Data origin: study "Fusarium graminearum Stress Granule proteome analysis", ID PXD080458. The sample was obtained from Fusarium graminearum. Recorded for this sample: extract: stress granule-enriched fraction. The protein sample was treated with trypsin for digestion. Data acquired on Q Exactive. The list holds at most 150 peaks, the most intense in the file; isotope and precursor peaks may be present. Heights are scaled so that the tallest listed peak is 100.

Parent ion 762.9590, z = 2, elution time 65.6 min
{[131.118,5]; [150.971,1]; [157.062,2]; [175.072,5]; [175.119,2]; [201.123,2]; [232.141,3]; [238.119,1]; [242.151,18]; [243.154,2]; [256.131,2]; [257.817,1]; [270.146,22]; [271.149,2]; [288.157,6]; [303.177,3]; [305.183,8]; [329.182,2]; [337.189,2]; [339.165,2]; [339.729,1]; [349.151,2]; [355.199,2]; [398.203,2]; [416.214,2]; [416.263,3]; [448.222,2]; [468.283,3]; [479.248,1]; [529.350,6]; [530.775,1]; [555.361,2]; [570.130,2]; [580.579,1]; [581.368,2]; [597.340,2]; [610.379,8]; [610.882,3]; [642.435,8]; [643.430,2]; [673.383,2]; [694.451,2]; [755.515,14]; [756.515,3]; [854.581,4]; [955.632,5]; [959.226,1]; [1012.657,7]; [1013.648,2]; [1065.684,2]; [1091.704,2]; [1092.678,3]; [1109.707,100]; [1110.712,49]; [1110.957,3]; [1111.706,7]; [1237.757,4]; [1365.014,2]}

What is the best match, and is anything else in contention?
SSLQPGTVLILLAGR
Probability correct: 99%

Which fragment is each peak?
157.062 b2-H2O, 175.072 b2, 175.119 y1, 201.123 internal-SL, 232.141 y2, 238.119 internal-PGT-H2O, 242.151 internal-LQ, 243.154 internal-LQ iso1, 256.131 internal-PGT, 270.146 b3-H2O, 271.149 b3-H2O iso1, 288.157 b3, 303.177 y3, 329.182 internal-SLQ, 355.199 internal-PGTV, 398.203 b4-H2O, 416.214 b4, 416.263 y4, 468.283 internal-PGTVL, 529.350 y5, 555.361 y11(2+), 581.368 internal-PGTVLI, 610.379 y12-H2O(2+), 610.882 y12-H2O(2+) iso1, 642.435 y6, 755.515 y7, 756.515 y7 iso1, 854.581 y8, 955.632 y9, 1012.657 y10, 1091.704 y11-H2O, 1092.678 y11-NH3, 1109.707 y11, 1110.712 y11 iso1, 1111.706 y11 iso2, 1237.757 y12

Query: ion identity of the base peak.
The peak at m/z 1109.707 is assigned to y11, which represents the last 11 residues (PGTVLILLAGR), charge 1+.

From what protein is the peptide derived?
60S ribosomal protein L6 (FUG_LOCUS257870, A0A2H3GA00, Gibberella zeae), residues 50 to 64.

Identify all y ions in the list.
y1, y2, y3, y4, y5, y6, y7, y8, y9, y10, y11 and y12.

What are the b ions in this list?
b2, b3 and b4.